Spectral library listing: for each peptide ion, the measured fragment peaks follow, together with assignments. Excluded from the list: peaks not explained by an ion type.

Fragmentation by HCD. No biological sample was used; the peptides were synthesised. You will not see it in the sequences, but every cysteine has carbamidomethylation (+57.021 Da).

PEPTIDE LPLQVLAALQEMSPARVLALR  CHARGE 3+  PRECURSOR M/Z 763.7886
175.119,21 = y1
183.149,40 = a2
185.128,4 = int(LA)
200.139,5 = int(QV-CO)
211.144,39 = b2
228.135,4 = int(QV)
242.150,10 = int(LQ)
256.165,4 = int(LAA)
284.198,4 = int(VLA)
306.218,5 = b3-H2O
324.229,12 = b3
339.203,32 = int(PLQ)
341.217,6 = int(LQV)
424.294,3 = a4
438.270,14 = int(PLQV)
452.287,14 = b4
523.362,7 = a5
551.358,9 = b5
557.334,10 = y10^2
621.856,3 = y11^2
685.885,9 = y12^2
726.094,5 = y20^3
726.424,8 = y20^3 13C
742.424,19 = y13^2
777.944,35 = y14^2
813.461,64 = y15^2
870.004,100 = y16^2
878.560,5 = y8-NH3
919.537,72 = y17^2
965.598,7 = y9-NH3
974.561,5 = y18-H2O^2
975.057,17 = y18-NH3^2
983.569,64 = y18^2
1040.108,46 = y19^2
1088.633,6 = y20^2
1096.628,5 = y10-NH3
1225.666,5 = y11-NH3
1353.725,4 = y12-NH3
Reliability: 0.99

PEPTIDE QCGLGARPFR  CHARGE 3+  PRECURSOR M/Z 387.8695
120.081,6 = immonium F
129.066,11 = int(GA)
143.118,4 = int(GL-CO)
171.113,2 = int(GL)
175.119,3 = y1
272.070,6 = b2-NH3
289.096,1 = b2
323.693,2 = y5^2
329.091,8 = b3-NH3
343.690,1 = y6-NH3^2
345.184,3 = y9^3
352.203,41 = y6^2
363.179,1 = b7-H2O^2
381.866,100 = p-H2O^3
408.746,10 = y7^2
419.240,5 = y3
428.743,1 = y8-NH3^2
437.256,89 = y8^2
508.758,3 = y9-NH3^2
517.272,15 = y9^2
686.374,2 = y6-NH3
Reliability: 0.99

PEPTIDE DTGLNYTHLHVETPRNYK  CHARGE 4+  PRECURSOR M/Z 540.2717
110.071,61 = immonium H
129.102,68 = y1-H2O
130.086,18 = y1-NH3
136.076,49 = immonium Y
143.118,95 = int(GL-CO)
147.113,24 = y1
171.113,23 = int(GL)
189.087,100 = a2
199.071,45 = b2-H2O
209.139,10 = int(HV-CO)
217.081,32 = b2
223.155,14 = int(HL-CO)
228.135,11 = int(LN)
237.135,11 = int(HV)
239.113,27 = int(TH)
251.150,40 = int(HL)
256.093,38 = b3-H2O
285.157,10 = int(GLN)
352.199,18 = int(THL)
402.176,15 = int(YTH)
503.768,10 = y8^2
572.298,33 = y9^2
628.840,19 = y10^2
660.351,10 = y5-NH3
677.373,35 = y5
688.360,26 = y11-H2O^2
697.371,23 = y11^2
747.895,26 = y12^2
748.397,29 = y12^2 13C
761.388,10 = y6-NH3
778.419,33 = y6
829.427,13 = y13^2
877.433,10 = y14-H2O^2
877.935,13 = y14-NH3^2
878.439,19 = y14-NH3^2 13C
886.447,21 = y14^2
889.452,10 = y7-H2O
890.438,11 = y7-NH3
907.463,52 = y7
1006.532,47 = y8
1126.564,10 = y9-NH3
1143.589,62 = y9
1256.670,18 = y10
Reliability: 0.99

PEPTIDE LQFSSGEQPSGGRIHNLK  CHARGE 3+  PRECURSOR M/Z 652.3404
110.071,11 = immonium H
120.081,33 = immonium F
129.102,30 = y1-H2O
130.086,10 = y1-NH3
145.061,7 = int(SG)
147.113,15 = y1
159.076,6 = int(GE-CO)
187.071,19 = int(GE)
207.112,9 = int(FS-CO)
214.154,6 = a2
217.098,7 = int(FS-H2O)
225.123,31 = b2-NH3
235.108,6 = int(FS)
242.149,59 = b2
252.109,6 = int(HN)
260.196,8 = y2
274.102,17 = int(SGE)
315.129,11 = int(GEQ)
361.134,14 = int(SSGE)
374.239,16 = y3
402.161,6 = int(SGEQ)
455.236,6 = int(PSGGR)
511.300,9 = y4
531.292,7 = y10-NH3^2
539.810,20 = y10^2
594.833,12 = y11-H2O^2
595.329,17 = y11-NH3^2
740.390,5 = y14^2
783.898,7 = y15^2
894.527,11 = y8
981.560,15 = y9
1060.590,9 = y10-H2O
1061.585,24 = y10-NH3
1078.610,100 = y10
1189.646,9 = y11-NH3
1206.664,8 = y11
Reliability: 0.99

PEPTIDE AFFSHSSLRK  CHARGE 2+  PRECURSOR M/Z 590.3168
120.081,25 = immonium F
129.102,33 = y1-H2O
147.113,33 = y1
191.118,28 = a2
219.113,28 = b2
364.214,17 = y6^2
366.180,7 = b3
398.725,8 = y7-H2O^2
407.729,29 = y7^2
453.213,12 = b4
472.261,13 = y8-H2O^2
481.265,95 = y8^2
503.330,13 = y4
517.265,39 = b9^2
554.800,25 = y9^2
572.263,19 = b5-H2O
581.311,100 = p-H2O^2
727.419,43 = y6
814.453,39 = y7
961.525,34 = y8
Reliability: 0.99